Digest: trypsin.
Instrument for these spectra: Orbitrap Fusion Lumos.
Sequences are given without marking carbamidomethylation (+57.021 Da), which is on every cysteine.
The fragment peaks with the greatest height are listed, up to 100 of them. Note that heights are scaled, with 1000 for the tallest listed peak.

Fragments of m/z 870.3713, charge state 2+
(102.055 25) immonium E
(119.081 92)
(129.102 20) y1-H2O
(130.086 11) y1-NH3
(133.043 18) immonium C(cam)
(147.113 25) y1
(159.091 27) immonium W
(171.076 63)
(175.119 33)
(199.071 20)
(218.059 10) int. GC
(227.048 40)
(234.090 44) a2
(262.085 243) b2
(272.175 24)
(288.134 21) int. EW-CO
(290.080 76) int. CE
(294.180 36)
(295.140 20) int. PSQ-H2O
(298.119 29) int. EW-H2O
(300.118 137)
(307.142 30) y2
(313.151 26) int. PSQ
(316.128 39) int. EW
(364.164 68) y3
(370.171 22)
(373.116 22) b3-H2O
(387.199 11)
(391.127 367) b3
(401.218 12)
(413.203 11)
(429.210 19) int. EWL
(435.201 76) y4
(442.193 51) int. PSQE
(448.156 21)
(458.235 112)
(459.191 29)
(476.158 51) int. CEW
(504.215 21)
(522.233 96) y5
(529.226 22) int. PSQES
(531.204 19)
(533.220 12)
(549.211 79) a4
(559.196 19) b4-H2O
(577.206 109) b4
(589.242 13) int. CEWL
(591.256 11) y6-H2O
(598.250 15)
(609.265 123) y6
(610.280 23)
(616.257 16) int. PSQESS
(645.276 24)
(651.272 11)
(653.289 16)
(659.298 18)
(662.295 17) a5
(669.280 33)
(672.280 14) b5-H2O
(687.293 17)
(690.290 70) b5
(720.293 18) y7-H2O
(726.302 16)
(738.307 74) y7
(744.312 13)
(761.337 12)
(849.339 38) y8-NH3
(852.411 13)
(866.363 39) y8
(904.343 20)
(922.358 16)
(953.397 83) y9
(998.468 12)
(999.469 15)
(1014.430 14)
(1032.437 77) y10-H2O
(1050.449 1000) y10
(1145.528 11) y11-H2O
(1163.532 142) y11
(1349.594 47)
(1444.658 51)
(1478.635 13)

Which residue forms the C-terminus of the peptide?
Lysine, symbol K.

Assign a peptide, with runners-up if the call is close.
1) TCEWLPSQESSAGCK, probability 99%

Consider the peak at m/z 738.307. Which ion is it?
m/z 738.307 is due to y7, that is, the last 7 residues (ESSAGCK), charge 1+.

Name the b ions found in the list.
b2, b3, b4 and b5.